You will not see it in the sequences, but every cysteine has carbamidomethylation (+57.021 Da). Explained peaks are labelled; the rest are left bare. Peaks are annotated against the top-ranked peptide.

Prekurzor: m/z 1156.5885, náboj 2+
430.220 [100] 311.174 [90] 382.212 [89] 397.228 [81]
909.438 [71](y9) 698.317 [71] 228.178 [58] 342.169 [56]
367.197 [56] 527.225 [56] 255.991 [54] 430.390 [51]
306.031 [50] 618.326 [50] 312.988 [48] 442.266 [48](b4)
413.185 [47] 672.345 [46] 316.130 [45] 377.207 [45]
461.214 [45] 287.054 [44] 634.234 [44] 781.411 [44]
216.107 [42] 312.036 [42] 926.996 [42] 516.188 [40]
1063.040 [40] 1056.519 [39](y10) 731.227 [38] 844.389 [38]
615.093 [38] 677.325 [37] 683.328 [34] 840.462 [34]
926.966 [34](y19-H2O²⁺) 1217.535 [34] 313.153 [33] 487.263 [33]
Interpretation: IINTASPAGLFGNFGQANYSAAK (low, 60%); alternatively anything else (low, 40%)
Observed mass: 2311.162 Da

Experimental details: Species of origin: Saccharomyces cerevisiae. The sample: material: mitochondria. Protease: trypsin. Instrument used: impact II. Where isotope peaks gave a fragment's charge, it was converted to its singly charged m/z.